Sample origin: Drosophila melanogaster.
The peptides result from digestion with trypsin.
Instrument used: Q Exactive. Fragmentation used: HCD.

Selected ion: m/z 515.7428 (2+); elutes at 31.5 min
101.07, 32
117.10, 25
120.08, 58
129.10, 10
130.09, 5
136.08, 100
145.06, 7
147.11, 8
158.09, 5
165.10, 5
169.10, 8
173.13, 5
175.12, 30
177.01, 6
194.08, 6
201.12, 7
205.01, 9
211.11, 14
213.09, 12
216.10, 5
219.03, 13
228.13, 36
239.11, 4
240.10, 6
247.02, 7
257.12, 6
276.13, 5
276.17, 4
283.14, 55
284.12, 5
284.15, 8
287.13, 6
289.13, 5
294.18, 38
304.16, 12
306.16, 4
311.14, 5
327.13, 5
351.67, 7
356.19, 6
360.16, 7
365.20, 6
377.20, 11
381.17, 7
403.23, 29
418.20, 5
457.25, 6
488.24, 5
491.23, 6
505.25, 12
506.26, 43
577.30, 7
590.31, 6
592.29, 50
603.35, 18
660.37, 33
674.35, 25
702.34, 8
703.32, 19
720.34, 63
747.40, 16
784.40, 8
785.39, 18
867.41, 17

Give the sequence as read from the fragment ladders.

Precursor m/z = 515.7428, charge = 2+, neutral mass = 1029.471 Da.

Stepping through the y ions from the C-terminus, beginning from water plus a proton (19.018):
y1 175.12: +156.10 = R
y2 306.16: +131.04 = M
y3 377.20: +71.04 = A
y4 505.25: +128.05 = Q
y5 592.29: +87.04 = S
y6 720.34: +128.05 = Q
y7 867.41: +147.07 = F
How far from the last y ion to MH+? 163.07 = Y

The matched peptide is YFQSQAMR, calculated mass 1029.470 Da.

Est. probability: 99%
Interpreted peaks:
101.07,immonium Q
120.08,immonium F
136.08,immonium Y
158.09,y1-NH3
175.12,y1
216.10,internal-QS
276.13,internal-FQ
283.14,a2
287.13,internal-SQA
289.13,y2-NH3
306.16,y2
311.14,b2
351.67,y6-H2O^2
377.20,y3
491.23,internal-FQSQ
505.25,y4
592.29,y5
702.34,y6-H2O
703.32,y6-NH3
720.34,y6
867.41,y7